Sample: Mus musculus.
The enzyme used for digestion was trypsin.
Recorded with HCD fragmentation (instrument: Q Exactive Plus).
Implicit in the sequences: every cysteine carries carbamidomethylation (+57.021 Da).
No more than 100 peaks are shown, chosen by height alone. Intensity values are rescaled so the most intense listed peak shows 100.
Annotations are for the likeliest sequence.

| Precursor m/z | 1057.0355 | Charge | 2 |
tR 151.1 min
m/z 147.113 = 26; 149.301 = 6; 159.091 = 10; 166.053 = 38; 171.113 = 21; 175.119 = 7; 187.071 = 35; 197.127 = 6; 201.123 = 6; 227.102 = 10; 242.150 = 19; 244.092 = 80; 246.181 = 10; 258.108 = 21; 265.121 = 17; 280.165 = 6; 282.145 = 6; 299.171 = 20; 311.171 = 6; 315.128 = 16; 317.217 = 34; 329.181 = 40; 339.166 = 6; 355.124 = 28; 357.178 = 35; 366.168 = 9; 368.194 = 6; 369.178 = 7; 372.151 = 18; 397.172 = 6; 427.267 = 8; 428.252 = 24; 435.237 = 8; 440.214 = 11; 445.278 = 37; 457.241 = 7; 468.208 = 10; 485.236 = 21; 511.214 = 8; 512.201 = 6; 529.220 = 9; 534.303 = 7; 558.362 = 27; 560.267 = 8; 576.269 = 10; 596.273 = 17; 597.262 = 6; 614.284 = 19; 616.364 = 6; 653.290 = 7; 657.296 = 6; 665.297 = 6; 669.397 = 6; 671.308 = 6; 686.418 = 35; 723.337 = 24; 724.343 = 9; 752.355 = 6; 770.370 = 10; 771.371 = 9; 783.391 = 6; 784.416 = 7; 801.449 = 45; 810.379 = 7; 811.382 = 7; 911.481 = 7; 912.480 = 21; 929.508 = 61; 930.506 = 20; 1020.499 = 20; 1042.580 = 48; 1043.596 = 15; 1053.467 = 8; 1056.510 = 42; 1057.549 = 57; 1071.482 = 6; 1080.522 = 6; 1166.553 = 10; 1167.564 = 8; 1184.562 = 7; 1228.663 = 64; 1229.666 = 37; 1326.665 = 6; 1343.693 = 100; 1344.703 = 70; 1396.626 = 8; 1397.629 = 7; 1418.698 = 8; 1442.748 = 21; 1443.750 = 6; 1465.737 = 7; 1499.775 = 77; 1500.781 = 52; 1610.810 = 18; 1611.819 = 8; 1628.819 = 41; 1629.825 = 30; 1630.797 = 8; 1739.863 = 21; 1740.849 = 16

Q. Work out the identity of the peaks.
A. [(147.113, "y1 +K"), (246.181, "y2 +V"), (317.217, "y3 +A"), (445.278, "y4 +Q"), (558.362, "y5 +I"), (686.418, "y6 +Q"), (801.449, "y7 +D"), (929.508, "y8 +Q"), (1042.580, "y9 +L"), (1228.663, "y10 +W"), (1343.693, "y11 +D"), (1442.748, "y12 +V"), (1499.775, "y13 +G"), (1628.819, "y14 +E"), (187.071, "b2 +GE"), (244.092, "b3 +G"), (357.178, "b4 +L"), (485.236, "b5 +Q"), (614.284, "b6 +E"), (671.308, "b7 +G"), (770.370, "b8 +V"), (1071.482, "b10 +DW"), (1184.562, "b11 +L"), (427.267, "y4-H2O"), (428.252, "y4-NH3"), (669.397, "y6-NH3"), (784.416, "y7-NH3"), (911.481, "y8-H2O"), (912.480, "y8-NH3"), (1326.665, "y11-NH3"), (1610.810, "y14-H2O"), (1739.863, "y15-NH3"), (339.166, "b4-H2O"), (468.208, "b5-NH3"), (596.273, "b6-H2O"), (597.262, "b6-NH3"), (653.290, "b7-H2O"), (752.355, "b8-H2O"), (1053.467, "b10-H2O"), (1166.553, "b11-H2O"), (329.181, "a4"), (457.241, "a5"), (171.113, "int. GL"), (242.150, "int. LQ"), (258.108, "int. QE"), (299.171, "int. GLQ"), (315.128, "int. QEG"), (372.151, "int. QDQ"), (159.091, "immonium W"), (771.371, "b8 isotope"), (930.506, "y8 isotope"), (1167.564, "b11-H2O isotope"), (1229.666, "y10 isotope"), (1344.703, "y11 isotope"), (1443.750, "y12 isotope"), (1500.781, "y13 isotope"), (1611.819, "y14-H2O isotope"), (1629.825, "y14 isotope")]

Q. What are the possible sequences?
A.
1. GEGLQEGVDWLQDQIQAVK: firm, 99%

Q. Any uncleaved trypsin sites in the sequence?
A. It has none.

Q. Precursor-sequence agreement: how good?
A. Taking 1057.0317 as the calculated m/z, the error equals +3.6 ppm.